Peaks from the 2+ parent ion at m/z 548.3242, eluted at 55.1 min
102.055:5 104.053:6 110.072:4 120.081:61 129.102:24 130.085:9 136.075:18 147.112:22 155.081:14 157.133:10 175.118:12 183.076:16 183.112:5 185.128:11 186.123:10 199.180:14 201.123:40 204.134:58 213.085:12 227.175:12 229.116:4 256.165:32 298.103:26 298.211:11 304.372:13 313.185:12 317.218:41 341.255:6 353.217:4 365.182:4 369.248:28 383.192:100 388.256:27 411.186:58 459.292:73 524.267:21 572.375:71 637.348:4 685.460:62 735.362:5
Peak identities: 147.11: y1 +K, 204.13: y2 +G, 317.22: y3 +L, 388.26: y4 +A, 459.29: y5 +A, 572.38: y6 +I, 685.46: y7 +L, 183.08: b2 +[Gln->pyro-Glu]-QA, 298.10: b3 +D, 411.19: b4 +I, 524.27: b5 +L, 637.35: b6 +I, 129.10: y1-18, 130.09: y1-17, 186.12: y2-18, 155.08: a2, 383.19: a4, 157.13: int IA-28, 185.13: int IA, 199.18: int IL-28, 201.12: int DI-28, 227.18: int IL, 229.12: int DI, 256.17: int IAA, 298.21: int LIA, 313.19: int AALG, 369.25: int LIAA
Call: [Gln->pyro-Glu]-QADILIAALGK
Est. probability: 0.99
Formula: C50H86N12O15 | Monoisotopic mass: 1094.6336 Da | Precursor error: +0.3 ppm | Matched intensity: 84% | Bond coverage: 9 of 10 | Protein: Methenyltetrahydrofolate cyclohydrolase (PCOR1329_LOCUS54281, A0ABN9V3E1) | Residues: 516-526 | Observed mass: 1094.634 Da

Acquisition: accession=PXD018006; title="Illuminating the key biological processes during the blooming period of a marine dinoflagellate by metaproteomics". The analysed material came from Prorocentrum donghaiense. Experimental condition: material: cells (field phytoplankton); setting: coastal sea, dinoflagellate bloom area; extract: tryptic peptides, high-pH reversed-phase fraction. Proteolytic enzyme: trypsin. MS2 spectra: HCD, acquired on Q Exactive HF.